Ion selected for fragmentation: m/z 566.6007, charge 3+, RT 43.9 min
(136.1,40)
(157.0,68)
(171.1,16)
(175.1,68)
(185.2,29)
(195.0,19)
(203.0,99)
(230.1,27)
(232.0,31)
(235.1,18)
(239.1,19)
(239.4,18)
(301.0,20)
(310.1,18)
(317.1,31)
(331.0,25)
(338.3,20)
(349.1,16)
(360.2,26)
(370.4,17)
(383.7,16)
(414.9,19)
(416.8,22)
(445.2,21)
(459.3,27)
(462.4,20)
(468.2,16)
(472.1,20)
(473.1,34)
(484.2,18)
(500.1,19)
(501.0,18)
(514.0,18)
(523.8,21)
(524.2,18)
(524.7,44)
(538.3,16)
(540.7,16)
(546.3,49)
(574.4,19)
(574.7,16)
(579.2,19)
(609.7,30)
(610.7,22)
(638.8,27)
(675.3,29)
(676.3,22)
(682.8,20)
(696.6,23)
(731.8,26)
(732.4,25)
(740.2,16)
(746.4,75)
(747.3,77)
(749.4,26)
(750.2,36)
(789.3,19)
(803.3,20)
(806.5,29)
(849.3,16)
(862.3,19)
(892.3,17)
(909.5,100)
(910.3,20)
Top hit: SDNYATHYAESVKGR
Probability: 99%
Other contenders: n/a
Calculated mass: 1696.7805 Da
Explained intensity: 44%
Precursor neutral mass: 1696.780 Da
Order not shown by the fragments: S1-D2
Ion assignments:
(136.1,40) imm. Y
(157.0,68) y1-H2O
(171.1,16) unknown
(175.1,68) y1
(185.2,29) unknown
(195.0,19) unknown
(203.0,99) b2
(230.1,27) y4++
(232.0,31) y2
(235.1,18) unknown
(239.1,19) unknown
(239.4,18) unknown
(301.0,20) unknown
(310.1,18) unknown
(317.1,31) b3
(331.0,25) unknown
(338.3,20) y6++
(349.1,16) unknown
(360.2,26) y3
(370.4,17) unknown
(383.7,16) unknown
(414.9,19) unknown
(416.8,22) unknown
(445.2,21) unknown
(459.3,27) y4
(462.4,20) unknown
(468.2,16) unknown
(472.1,20) unknown
(473.1,34) unknown
(484.2,18) unknown
(500.1,19) unknown
(501.0,18) unknown
(514.0,18) unknown
(523.8,21) y9++
(524.2,18) unknown
(524.7,44) unknown
(538.3,16) unknown
(540.7,16) unknown
(546.3,49) y5
(574.4,19) y10++
(574.7,16) unknown
(579.2,19) unknown
(609.7,30) y11++
(610.7,22) unknown
(638.8,27) unknown
(675.3,29) y6
(676.3,22) unknown
(682.8,20) unknown
(696.6,23) unknown
(731.8,26) unknown
(732.4,25) unknown
(740.2,16) unknown
(746.4,75) y7
(747.3,77) unknown
(749.4,26) unknown
(750.2,36) unknown
(789.3,19) b7
(803.3,20) unknown
(806.5,29) unknown
(849.3,16) unknown
(862.3,19) unknown
(892.3,17) unknown
(909.5,100) y8
(910.3,20) y8 isotope

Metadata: The origin of the sample is Mus musculus. Proteolysis: trypsin. Fragment masses are of low resolution, good to about 0.5 m/z.